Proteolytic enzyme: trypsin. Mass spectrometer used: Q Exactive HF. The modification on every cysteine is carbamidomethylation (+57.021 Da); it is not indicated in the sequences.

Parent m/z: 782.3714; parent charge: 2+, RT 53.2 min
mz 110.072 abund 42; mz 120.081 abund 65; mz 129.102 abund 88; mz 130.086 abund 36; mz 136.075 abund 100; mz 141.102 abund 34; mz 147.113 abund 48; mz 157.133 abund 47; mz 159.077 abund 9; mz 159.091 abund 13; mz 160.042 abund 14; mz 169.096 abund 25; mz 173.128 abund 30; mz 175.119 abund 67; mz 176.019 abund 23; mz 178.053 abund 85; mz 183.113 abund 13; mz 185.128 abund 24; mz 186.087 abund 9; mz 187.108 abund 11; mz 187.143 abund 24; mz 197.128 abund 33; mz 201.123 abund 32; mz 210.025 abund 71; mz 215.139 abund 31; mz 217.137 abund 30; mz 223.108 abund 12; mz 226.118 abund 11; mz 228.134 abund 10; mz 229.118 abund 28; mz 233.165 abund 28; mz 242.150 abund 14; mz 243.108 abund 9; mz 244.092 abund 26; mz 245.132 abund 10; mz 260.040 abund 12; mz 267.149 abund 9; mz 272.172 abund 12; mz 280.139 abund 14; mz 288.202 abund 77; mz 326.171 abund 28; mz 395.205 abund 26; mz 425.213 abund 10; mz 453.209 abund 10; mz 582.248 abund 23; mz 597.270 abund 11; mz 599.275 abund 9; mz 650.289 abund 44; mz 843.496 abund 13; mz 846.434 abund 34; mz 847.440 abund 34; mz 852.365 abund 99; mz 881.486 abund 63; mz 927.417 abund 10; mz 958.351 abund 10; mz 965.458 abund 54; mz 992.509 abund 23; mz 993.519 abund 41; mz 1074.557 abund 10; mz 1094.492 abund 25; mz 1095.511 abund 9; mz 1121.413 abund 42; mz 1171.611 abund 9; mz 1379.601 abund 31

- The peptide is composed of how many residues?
  15 residues in total.

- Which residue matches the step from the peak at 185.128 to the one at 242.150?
  The match is glycine (G): gap 57.022, residue mass 57.021.

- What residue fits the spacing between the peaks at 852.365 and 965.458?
  Spacing 113.093 -> leucine or isoleucine (L/I), residue mass 113.084.

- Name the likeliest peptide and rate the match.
  ALGGGNELAMSCDIR
Assignment confidence: very high

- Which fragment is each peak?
  y1+ (175.12); y2+ (288.20); y5+ (650.29); y7+ (852.37); y8+ (965.46); y9+ (1094.49); y13+ (1379.60); b2+ (185.13); b3+ (242.15); b7+ (599.28); b6-NH3+ (453.21); b7-NH3+ (582.25); a2+ (157.13); internal LGG (228.13)

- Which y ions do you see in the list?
  y1, y2, y5, y7, y8, y9 and y13.

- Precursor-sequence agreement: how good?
  Theory gives m/z 782.3663; the error is then +6.5 ppm.

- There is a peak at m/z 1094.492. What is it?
  For m/z 1094.492, the assignment is y9+: the last 9 residues (ELAMSCDIR), charge 1+.

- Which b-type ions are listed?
  b2, b3 and b7.